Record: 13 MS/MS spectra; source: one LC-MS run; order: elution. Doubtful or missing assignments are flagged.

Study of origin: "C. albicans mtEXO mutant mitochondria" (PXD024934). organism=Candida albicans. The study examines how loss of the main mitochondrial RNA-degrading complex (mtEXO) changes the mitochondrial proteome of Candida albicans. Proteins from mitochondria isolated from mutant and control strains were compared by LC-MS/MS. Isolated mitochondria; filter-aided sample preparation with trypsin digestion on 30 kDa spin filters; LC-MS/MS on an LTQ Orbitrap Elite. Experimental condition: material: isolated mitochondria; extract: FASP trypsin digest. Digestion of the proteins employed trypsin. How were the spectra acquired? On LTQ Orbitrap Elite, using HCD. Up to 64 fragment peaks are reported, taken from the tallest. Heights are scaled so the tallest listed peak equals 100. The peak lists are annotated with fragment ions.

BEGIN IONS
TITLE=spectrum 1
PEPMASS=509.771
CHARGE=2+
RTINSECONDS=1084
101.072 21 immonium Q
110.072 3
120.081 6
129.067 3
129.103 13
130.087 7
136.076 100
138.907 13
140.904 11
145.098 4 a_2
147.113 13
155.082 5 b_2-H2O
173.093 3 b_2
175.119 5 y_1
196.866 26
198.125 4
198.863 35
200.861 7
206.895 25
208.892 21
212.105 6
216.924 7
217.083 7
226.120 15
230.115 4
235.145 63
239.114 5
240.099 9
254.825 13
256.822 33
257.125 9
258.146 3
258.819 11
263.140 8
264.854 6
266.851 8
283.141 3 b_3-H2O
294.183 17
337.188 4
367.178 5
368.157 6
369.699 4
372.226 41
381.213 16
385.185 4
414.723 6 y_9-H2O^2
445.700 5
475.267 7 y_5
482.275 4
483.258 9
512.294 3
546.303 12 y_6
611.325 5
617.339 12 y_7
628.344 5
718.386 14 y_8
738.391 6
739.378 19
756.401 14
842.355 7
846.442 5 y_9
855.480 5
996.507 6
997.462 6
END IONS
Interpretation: ATQTAASAAAR
Certainty: 90%
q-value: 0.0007
Protein match: Succinate dehydrogenase [ubiquinone] flavoprotein subunit, mitochondrial (SDH12, Q5A1E8)
Organism: Candida albicans

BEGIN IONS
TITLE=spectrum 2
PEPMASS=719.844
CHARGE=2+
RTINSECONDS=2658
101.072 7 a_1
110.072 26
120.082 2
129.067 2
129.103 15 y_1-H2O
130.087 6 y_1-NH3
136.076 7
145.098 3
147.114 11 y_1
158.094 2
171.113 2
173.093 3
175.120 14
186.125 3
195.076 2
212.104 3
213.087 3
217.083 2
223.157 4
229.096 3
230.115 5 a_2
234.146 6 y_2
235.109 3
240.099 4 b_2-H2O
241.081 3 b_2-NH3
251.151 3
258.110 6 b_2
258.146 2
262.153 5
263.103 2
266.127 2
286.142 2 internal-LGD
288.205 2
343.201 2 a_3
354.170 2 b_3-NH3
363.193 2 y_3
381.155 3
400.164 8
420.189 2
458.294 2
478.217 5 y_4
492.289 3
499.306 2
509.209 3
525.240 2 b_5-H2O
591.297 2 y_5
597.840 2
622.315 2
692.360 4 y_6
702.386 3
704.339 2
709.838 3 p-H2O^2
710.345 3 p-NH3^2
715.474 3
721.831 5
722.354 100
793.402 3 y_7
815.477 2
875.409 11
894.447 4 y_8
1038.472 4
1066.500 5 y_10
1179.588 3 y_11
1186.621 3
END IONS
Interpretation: QELGDTTTIDESK as its M+2 isotope
Certainty: 99%
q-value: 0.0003
Protein match: Uncharacterized protein (NUE2, A0A1D8PD60)
Organism: Candida albicans

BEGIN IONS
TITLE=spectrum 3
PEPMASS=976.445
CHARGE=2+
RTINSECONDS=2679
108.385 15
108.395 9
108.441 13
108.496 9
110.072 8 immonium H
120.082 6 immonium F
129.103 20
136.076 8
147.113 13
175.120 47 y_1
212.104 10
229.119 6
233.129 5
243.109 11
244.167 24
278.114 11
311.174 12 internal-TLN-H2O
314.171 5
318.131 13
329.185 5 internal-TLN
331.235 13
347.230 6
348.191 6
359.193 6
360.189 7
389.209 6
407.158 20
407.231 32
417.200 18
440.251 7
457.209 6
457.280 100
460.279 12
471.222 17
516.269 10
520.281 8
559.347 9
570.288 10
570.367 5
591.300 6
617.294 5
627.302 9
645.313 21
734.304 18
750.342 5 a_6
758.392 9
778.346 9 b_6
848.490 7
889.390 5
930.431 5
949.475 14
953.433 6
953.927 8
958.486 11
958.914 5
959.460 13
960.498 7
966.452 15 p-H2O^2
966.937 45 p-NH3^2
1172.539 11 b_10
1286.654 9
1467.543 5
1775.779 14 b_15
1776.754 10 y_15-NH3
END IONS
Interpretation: RSEEFEGVHTC(+57.02)TLNDR as its M+2 isotope
Certainty: 30%

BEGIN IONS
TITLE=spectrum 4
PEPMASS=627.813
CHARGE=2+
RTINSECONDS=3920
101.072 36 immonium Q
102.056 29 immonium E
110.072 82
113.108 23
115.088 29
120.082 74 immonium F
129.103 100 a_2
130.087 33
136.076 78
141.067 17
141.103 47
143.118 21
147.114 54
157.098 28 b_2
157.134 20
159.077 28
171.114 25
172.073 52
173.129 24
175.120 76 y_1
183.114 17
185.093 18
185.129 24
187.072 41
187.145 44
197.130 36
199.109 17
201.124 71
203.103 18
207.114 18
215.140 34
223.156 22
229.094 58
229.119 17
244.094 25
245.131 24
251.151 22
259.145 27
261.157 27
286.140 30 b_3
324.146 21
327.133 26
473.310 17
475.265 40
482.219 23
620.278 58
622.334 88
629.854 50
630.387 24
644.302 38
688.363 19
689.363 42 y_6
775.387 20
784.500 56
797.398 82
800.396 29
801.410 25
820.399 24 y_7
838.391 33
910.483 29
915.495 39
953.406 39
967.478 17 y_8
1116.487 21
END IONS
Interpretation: VGEFMSQGEIR as its M+2 isotope
Certainty: 75%

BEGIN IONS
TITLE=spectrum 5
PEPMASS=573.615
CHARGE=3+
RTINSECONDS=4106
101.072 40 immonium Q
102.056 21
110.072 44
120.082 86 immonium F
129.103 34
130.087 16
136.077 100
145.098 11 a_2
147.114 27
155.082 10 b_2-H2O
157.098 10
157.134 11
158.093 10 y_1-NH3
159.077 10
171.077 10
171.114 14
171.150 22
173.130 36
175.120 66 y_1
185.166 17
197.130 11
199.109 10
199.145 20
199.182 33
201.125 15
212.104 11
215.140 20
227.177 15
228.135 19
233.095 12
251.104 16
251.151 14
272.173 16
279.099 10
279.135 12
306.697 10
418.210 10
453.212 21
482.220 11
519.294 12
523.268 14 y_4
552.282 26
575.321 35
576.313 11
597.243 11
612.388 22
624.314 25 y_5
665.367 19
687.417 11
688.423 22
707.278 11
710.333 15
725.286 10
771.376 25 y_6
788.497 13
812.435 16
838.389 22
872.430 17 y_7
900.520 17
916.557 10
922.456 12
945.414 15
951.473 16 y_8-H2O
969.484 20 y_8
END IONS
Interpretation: ATQSTTSAPTFTNFSR as its M+2 isotope
Certainty: 90%
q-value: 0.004
Protein match: dihydrolipoyllysine-residue succinyltransferase (KGD2, A0A1D8PTH3)
Organism: Candida albicans

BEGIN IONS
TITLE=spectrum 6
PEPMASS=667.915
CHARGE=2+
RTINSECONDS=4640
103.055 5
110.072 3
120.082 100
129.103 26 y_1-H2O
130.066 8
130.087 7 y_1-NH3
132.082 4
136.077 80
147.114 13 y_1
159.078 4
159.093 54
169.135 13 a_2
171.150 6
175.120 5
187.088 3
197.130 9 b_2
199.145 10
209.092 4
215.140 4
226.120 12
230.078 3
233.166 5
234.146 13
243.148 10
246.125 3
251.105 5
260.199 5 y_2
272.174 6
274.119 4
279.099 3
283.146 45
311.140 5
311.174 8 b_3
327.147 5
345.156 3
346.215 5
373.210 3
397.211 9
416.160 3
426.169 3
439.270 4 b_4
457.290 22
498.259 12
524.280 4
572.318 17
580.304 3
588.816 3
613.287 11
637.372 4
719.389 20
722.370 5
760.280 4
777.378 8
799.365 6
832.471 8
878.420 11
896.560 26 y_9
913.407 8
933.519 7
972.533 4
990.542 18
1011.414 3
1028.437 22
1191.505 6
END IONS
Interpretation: PVNKPGAGQLLLK
Certainty: 60%

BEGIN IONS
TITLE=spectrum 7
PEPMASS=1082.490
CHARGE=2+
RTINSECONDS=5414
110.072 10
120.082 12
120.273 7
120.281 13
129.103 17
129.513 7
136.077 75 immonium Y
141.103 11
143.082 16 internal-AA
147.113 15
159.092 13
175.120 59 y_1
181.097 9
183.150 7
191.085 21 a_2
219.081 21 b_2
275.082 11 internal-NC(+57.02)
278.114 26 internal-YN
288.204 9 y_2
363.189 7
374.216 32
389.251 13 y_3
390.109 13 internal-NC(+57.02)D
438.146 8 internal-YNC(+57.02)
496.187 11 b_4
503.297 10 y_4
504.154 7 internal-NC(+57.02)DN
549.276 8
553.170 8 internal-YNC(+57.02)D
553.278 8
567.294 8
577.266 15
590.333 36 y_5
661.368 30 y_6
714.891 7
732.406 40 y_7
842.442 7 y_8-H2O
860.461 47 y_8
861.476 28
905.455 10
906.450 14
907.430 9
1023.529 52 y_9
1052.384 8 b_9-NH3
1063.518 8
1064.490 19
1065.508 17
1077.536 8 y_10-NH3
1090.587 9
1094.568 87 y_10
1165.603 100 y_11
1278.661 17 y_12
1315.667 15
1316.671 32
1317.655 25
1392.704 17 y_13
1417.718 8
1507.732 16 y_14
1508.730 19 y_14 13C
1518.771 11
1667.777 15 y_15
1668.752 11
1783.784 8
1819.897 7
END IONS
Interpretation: SMYNC(+57.02)DNLAAYQAASNTIR as its M+1 isotope
Certainty: 98%
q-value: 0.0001
Protein match: Alpha-1,4 glucan phosphorylase (GPH1, A0A1D8PQQ3)
Organism: Candida albicans

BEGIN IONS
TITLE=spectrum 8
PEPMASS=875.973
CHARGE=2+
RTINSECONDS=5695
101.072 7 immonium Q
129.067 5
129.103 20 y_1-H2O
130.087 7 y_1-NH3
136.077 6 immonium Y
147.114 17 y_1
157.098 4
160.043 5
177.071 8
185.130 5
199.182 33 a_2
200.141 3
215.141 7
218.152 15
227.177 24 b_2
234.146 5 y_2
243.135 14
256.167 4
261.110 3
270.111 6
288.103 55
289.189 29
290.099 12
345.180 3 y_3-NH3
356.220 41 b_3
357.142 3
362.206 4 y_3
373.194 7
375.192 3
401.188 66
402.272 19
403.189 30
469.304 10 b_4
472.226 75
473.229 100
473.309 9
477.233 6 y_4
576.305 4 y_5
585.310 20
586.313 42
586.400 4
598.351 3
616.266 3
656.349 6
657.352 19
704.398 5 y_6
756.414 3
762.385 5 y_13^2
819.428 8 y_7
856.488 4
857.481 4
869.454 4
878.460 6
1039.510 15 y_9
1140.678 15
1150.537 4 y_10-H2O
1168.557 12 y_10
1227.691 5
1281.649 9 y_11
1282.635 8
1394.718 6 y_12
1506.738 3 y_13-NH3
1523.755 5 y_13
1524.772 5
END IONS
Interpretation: IIELLEGYDKVDQSK as its M+1 isotope
Certainty: 99%
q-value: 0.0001
Protein match: Acyl carrier protein (ACP1, A0A1D8PDT0)
Organism: Candida albicans

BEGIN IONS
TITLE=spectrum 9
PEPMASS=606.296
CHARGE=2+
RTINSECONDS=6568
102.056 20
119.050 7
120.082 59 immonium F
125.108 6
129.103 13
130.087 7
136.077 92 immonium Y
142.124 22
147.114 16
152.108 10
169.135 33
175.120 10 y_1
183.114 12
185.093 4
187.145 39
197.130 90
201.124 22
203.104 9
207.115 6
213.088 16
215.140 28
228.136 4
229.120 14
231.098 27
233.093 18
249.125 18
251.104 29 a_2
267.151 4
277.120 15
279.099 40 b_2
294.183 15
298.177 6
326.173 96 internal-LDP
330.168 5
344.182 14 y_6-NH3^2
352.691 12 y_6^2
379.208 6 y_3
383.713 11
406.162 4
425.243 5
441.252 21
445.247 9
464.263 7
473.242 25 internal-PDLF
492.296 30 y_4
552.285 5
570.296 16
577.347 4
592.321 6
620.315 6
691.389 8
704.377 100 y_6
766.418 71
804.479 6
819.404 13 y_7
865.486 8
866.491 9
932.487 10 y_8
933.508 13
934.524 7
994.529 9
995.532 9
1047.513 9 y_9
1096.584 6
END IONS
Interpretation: YDLDPDLFGR as its M+1 isotope
Certainty: 99%
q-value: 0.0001
Protein match: Hgt19p (HGT19, Q5A7L9)
Organism: Candida albicans

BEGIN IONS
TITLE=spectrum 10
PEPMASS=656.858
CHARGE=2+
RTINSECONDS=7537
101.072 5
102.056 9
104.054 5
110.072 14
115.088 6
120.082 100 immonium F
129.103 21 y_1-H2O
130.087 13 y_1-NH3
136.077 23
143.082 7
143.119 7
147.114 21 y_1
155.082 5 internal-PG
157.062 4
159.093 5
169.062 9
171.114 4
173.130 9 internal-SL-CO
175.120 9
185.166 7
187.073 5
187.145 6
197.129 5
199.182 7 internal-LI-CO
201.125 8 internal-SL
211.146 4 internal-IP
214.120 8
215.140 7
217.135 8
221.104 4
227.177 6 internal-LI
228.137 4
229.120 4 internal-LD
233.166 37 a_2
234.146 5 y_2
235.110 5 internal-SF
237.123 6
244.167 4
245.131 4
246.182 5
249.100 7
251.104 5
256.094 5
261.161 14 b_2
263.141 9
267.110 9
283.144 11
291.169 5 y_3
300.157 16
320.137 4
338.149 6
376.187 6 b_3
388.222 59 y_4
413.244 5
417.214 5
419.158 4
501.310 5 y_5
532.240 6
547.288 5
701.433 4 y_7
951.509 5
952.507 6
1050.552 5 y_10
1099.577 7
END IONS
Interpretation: FLDSFSLIPGSK as its M+2 isotope
Certainty: 99%
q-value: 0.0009
Protein match: UBX domain-containing protein (CAALFM_C107390WA, Q59WE0)
Organism: Candida albicans

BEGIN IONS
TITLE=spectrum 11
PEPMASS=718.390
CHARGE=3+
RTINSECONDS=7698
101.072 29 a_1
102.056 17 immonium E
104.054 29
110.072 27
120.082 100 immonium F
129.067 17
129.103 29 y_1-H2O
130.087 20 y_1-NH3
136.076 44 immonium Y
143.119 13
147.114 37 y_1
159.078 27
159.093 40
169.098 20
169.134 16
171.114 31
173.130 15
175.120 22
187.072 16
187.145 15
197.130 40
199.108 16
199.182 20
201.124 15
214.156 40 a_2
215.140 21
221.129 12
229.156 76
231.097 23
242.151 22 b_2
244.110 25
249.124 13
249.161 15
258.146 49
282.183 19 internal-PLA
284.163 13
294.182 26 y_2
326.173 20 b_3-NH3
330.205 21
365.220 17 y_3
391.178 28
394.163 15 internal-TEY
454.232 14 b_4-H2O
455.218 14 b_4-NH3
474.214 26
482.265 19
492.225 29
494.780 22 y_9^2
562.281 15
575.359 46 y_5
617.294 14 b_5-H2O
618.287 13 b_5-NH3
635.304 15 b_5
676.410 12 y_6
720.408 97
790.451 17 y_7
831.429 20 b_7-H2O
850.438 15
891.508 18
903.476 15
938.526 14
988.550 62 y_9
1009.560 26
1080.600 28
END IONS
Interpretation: QITEYLTLSNPTNTPLAFK as its M+2 isotope
Certainty: 98%
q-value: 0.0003
Protein match: Phosphatidylinositol-binding protein (CAALFM_C604100WA, A0A1D8PQC2)
Organism: Candida albicans

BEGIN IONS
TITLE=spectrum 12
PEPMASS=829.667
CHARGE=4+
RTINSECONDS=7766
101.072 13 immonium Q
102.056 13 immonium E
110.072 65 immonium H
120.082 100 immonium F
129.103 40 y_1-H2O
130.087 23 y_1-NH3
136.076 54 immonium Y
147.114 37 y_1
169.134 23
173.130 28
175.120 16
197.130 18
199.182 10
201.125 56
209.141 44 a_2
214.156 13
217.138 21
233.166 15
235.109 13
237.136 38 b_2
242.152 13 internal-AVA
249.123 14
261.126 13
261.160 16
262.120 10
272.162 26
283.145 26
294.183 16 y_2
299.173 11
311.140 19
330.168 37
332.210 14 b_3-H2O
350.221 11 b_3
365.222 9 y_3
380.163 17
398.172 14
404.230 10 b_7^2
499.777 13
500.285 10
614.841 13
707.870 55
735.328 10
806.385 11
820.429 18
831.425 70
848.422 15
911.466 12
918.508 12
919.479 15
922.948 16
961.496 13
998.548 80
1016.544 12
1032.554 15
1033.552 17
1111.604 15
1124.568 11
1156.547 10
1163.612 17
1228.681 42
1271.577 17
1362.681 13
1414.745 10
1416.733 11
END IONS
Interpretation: HVILQESDEVDKMYDEVVFDHLHAVAFK as its M+2 isotope
Certainty: 60%

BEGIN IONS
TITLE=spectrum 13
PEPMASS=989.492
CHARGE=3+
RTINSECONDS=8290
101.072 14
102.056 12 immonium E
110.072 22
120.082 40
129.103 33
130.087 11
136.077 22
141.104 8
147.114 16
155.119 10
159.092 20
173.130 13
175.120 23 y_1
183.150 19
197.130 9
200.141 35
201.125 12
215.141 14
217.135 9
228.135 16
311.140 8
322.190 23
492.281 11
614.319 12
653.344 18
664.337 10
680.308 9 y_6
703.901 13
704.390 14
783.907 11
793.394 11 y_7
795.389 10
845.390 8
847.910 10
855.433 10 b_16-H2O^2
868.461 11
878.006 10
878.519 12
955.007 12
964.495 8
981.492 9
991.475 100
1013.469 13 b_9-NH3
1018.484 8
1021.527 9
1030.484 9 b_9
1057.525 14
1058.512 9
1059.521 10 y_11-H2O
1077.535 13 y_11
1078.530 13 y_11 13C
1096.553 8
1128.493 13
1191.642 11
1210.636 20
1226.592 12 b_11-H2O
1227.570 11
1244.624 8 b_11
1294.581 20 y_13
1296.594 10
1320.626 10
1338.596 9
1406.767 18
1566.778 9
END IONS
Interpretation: RDEILNDSSLTVLDVGC(+57.02)GGGILSESMAR as its M+2 isotope
Certainty: 90%
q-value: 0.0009
Protein match: Ubiquinone biosynthesis O-methyltransferase, mitochondrial (COQ3, O93995)
Organism: Candida albicans